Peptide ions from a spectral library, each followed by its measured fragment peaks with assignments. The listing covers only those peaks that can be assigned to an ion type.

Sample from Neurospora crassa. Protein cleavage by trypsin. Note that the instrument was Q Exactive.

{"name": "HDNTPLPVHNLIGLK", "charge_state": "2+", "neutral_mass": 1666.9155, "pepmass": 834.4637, "mz": [110.072, 129.103, 130.087, 147.113, 171.113, 228.135, 230.077, 235.083, 252.109, 253.093, 260.197, 317.219, 349.126, 365.194, 367.136, 430.302, 440.187, 448.229, 450.174, 468.184, 506.251, 543.385, 547.224, 554.268, 561.315, 563.274, 610.811, 611.297, 619.816, 650.324, 657.427, 660.310, 674.397, 678.317, 794.488, 825.450, 846.443, 874.442, 973.584, 990.613, 1200.746, 1415.823], "RelativeIntensity": [999, 229, 59, 132, 29, 27, 32, 63, 115, 581, 56, 187, 223, 39, 103, 89, 90, 105, 205, 173, 32, 63, 26, 65, 128, 218, 35, 29, 64, 24, 93, 29, 74, 104, 115, 25, 34, 115, 23, 256, 185, 23], "ion": ["Imm-H", "y1-H2O", "y1-NH3", "y1", "IG internal", "NL internal", "DN internal", "b2-H2O", "HN internal", "b2", "y2", "y3", "b3-H2O", "HNL internal", "b3", "y4", "a4", "PVHN internal", "b4-H2O", "b4", "b9++", "y5", "b5-H2O", "b10-H2O++", "PVHNL internal", "b10++", "b11-H2O++", "b11-NH3++", "b11++", "a6", "y6", "b6-H2O", "PVHNLI internal", "b6", "y7", "prec-H2O++", "a8", "b8", "y9-NH3", "y9", "y11", "y13"]}
ID confidence: very strong, 99%

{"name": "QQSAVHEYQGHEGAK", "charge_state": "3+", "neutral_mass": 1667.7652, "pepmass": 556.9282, "mz": [101.072, 102.055, 110.072, 129.066, 129.103, 130.087, 136.076, 147.113, 159.077, 218.150, 237.135, 239.114, 240.098, 249.099, 267.109, 275.172, 317.159, 324.130, 327.130, 381.152, 381.681, 386.206, 397.184, 398.170, 404.214, 452.187, 496.253, 524.247, 541.276, 551.261, 569.750, 578.264, 598.297, 633.311, 634.299, 708.344, 709.328, 763.336, 889.417, 1000.452, 1018.458, 1155.530], "RelativeIntensity": [157, 48, 999, 280, 252, 170, 119, 195, 58, 65, 68, 144, 210, 67, 171, 183, 179, 68, 114, 43, 129, 65, 113, 53, 143, 63, 341, 60, 95, 46, 49, 191, 213, 63, 48, 43, 99, 51, 246, 72, 142, 45], "ion": ["a1", "Imm-E", "Imm-H", "GA internal", "y1-H2O", "y1-NH3", "Imm-Y", "y1", "SA internal", "y2", "VH internal", "b2-H2O", "b2-NH3", "HE-H2O internal", "HE internal", "y3", "b6-H2O++", "GHE internal", "b3-NH3", "GHEG internal", "b7-H2O++", "y4-H2O", "b4-H2O", "b4-NH3", "y4", "QGHE internal", "b5-H2O", "y5-NH3", "y5", "prec-NH3+++", "y10-NH3++", "y10++", "y6", "b6-H2O", "b6-NH3", "y7-H2O", "y7-NH3", "b7-NH3", "y8", "y9-H2O", "y9", "y10"]}
ID confidence: very strong, 99%

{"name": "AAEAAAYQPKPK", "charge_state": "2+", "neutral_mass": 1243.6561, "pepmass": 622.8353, "mz": [101.071, 102.055, 115.087, 129.103, 136.076, 143.082, 147.113, 173.092, 183.077, 201.087, 207.113, 214.119, 226.119, 226.155, 235.108, 244.129, 244.166, 254.114, 272.124, 292.130, 306.145, 315.167, 325.152, 343.161, 354.212, 363.166, 372.260, 386.205, 396.187, 414.198, 469.314, 485.234, 580.347, 760.438, 831.476, 902.510, 973.549, 1084.574, 1102.586], "RelativeIntensity": [51, 244, 492, 460, 225, 778, 54, 101, 62, 232, 61, 113, 50, 999, 24, 22, 645, 82, 616, 94, 48, 49, 149, 241, 28, 24, 55, 59, 54, 115, 591, 26, 181, 278, 304, 329, 202, 24, 57], "ion": ["Imm-Q", "Imm-E", "a2", "y1-H2O", "Imm-Y", "b2", "y1", "AE-CO internal", "AE-H2O internal", "AE internal", "AY-CO internal", "AAA internal", "QP internal", "y2-H2O", "AY internal", "a3", "y2", "b3-H2O", "b3", "YQ internal", "AAY internal", "a4", "b4-H2O", "b4", "QPK internal", "AYQ internal", "y3", "a5", "b5-H2O", "b5", "y4", "b6", "y5-NH3", "y6", "y7", "y8", "y9", "y10-H2O", "y10"]}
ID confidence: very strong, 99%

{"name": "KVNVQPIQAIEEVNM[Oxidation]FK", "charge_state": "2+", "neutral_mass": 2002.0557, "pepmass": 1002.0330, "mz": [101.071, 102.056, 120.081, 129.103, 147.113, 210.161, 211.145, 294.182, 313.188, 324.204, 325.187, 339.204, 342.176, 342.215, 410.239, 413.288, 441.219, 441.282, 491.264, 523.328, 551.330, 552.318, 555.263, 569.337, 590.330, 652.367, 654.327, 719.369, 912.404, 961.497, 1160.592, 1370.735, 1434.722], "RelativeIntensity": [291, 138, 276, 999, 296, 181, 184, 317, 214, 143, 207, 413, 285, 158, 340, 469, 143, 240, 145, 219, 163, 278, 289, 262, 137, 147, 154, 181, 142, 182, 139, 529, 253], "ion": ["Imm-Q", "Imm-E", "Imm-F", "y1-H2O", "y1", "b2-H2O", "b2-NH3", "y2", "VNV internal", "b3-H2O", "b3-NH3", "QPI internal", "NVQ internal", "b3", "PIQA internal", "a4", "y3", "b4", "y4-CH4SO", "PIQAI internal", "b5-H2O", "b5-NH3", "y4", "b5", "y5-CH4SO", "PIQAIE internal", "y5", "y6-CH4SO", "y7", "y8-CH4SO", "y10-CH4SO", "y12-CH4SO", "y12"]}
ID confidence: very strong, 99%

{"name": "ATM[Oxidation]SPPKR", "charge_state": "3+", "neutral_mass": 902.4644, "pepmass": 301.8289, "mz": [112.087, 145.097, 155.082, 157.097, 158.092, 167.082, 173.092, 175.119, 185.092, 207.080, 226.155, 235.074, 249.090, 249.164, 283.674, 292.679, 323.208, 334.198, 357.191, 366.198, 383.241, 400.267, 480.293, 497.321, 566.340, 567.329, 584.353], "RelativeIntensity": [71, 245, 61, 336, 52, 210, 130, 665, 272, 140, 89, 80, 136, 396, 226, 164, 87, 67, 64, 81, 67, 611, 65, 999, 84, 53, 868], "ion": ["Imm-R-NH3", "a2", "b2-H2O", "SP-CO internal", "y1-NH3", "SP-H2O internal", "b2", "y1", "SP internal", "M[Oxidation]S-CO internal", "PK internal", "M[Oxidation]S internal", "TM[Oxidation] internal", "y4++", "y5-H2O++", "y5++", "PPK internal", "y6-CH4SO++", "y6-H2O++", "y6++", "y3-NH3", "y3", "y4-NH3", "y4", "y5-H2O", "y5-NH3", "y5"]}
ID confidence: very strong, 99%

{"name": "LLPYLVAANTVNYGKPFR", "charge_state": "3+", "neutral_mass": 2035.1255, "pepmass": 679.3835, "mz": [120.081, 136.076, 175.119, 199.181, 227.177, 284.197, 374.209, 419.242, 473.276, 604.360, 615.347, 669.347, 767.421, 864.428, 881.465, 980.531, 1081.563, 1195.635, 1266.645, 1337.698], "RelativeIntensity": [731, 912, 598, 905, 257, 382, 922, 863, 223, 606, 219, 232, 357, 209, 999, 513, 233, 373, 218, 316], "ion": ["Imm-F", "Imm-Y", "y1", "a2", "b2", "LVA internal", "LPY internal", "y3", "PYLV internal", "y5", "PYLVAA internal", "y12++", "y6", "y7-NH3", "y7", "y8", "y9", "y10", "y11", "y12"]}
ID confidence: very strong, 99%